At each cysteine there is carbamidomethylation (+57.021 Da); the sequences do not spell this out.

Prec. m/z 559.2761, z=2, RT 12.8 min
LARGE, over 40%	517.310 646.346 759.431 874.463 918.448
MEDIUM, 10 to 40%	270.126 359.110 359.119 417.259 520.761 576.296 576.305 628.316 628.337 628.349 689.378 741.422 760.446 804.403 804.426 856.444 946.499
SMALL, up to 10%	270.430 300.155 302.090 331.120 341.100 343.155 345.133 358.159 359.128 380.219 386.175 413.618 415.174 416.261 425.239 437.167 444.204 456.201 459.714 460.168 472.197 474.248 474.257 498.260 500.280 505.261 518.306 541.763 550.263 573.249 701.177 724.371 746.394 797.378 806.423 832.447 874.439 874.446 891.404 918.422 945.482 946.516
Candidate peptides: {"GDADLETLQR": "99%"}
Formula: C45H76N14O19 | Theoretical neutral mass: 1116.5411 Da | Intensity explained: 47% | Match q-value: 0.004 | From protein: Histidine ammonia-lyase (hutH, P58082) | Residues: 68-77 | Organism: Caulobacter vibrioides | Termini: one end was not made by the enzyme | Order not shown by the fragments: G1-D2, L8-R10
Explained peaks: 300.155 -> internal ADL | 358.159 -> internal DLE | 359.119 -> b4 | 380.219 -> y6^2 | 416.261 -> y3 | 444.204 -> a5 | 472.197 -> b5 | 500.280 -> y4-NH3 | 517.310 -> y4 | 550.263 -> precursor-H2O^2 | 628.337 -> y5-H2O | 646.346 -> y5 | 741.422 -> y6-H2O | 759.431 -> y6 | 797.378 -> b8-H2O | 856.444 -> y7-H2O | 874.463 -> y7 | 945.482 -> y8

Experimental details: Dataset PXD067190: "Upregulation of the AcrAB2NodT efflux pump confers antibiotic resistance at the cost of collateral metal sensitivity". Species of origin: Caulobacter vibrioides. The sample: material: whole cells (total protein fraction). The proteins had been digested by trypsin. The data come from timsTOF Pro.